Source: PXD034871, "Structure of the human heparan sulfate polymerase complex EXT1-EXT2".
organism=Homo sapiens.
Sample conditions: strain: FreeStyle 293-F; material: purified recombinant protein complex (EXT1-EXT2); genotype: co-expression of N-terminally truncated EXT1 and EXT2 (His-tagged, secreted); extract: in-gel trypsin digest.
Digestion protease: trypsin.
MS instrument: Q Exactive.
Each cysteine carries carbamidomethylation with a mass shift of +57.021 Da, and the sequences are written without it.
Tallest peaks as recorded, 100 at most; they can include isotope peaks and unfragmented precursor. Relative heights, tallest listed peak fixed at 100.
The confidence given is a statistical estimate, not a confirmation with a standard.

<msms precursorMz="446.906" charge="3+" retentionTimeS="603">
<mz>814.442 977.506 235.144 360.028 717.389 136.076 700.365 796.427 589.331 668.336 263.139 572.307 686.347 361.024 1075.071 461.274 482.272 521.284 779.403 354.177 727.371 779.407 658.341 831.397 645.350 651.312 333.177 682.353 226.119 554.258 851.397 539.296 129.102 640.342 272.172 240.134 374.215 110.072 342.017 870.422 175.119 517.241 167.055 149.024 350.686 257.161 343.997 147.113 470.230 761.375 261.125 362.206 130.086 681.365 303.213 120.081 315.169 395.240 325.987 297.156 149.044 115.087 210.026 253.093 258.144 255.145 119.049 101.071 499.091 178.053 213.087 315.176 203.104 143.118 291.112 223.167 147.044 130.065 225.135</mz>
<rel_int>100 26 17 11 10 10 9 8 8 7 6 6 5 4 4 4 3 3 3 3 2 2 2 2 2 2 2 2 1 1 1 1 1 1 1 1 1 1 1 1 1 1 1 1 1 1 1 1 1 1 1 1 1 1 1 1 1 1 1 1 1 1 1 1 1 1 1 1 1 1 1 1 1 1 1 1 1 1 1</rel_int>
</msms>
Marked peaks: 147.11 y1, 333.18 y3, 461.27 y4, 589.33 y5, 717.39 y6, 814.44 y7, 977.51 y8, 263.14 b2, 362.21 b3, 129.10 y1-H2O, 130.09 y1-NH3, 258.14 y2-H2O, 315.17 y3-H2O, 572.31 y5-NH3, 700.37 y6-NH3, 350.69 y6-NH3(2+), 796.43 y7-H2O, 235.14 a2, 226.12 int. PQ, 257.16 int. QK, 261.13 int. YP, 354.18 int. PQQ, 482.27 int. PQQK, 517.24 int. YPQQ, 539.30 int. PQQKG, 668.34 int. PQQKGE, 101.07 immonium Q, 136.08 immonium Y
Likeliest peptide: VYVYPQQKGEK
Confidence: 0.99
Other contenders: none in contention
Mods: none
Monoisotopic mass: 1337.6980 Da
Share of listed intensity explained: 79%
Backbone bonds with an ion: 8 of 10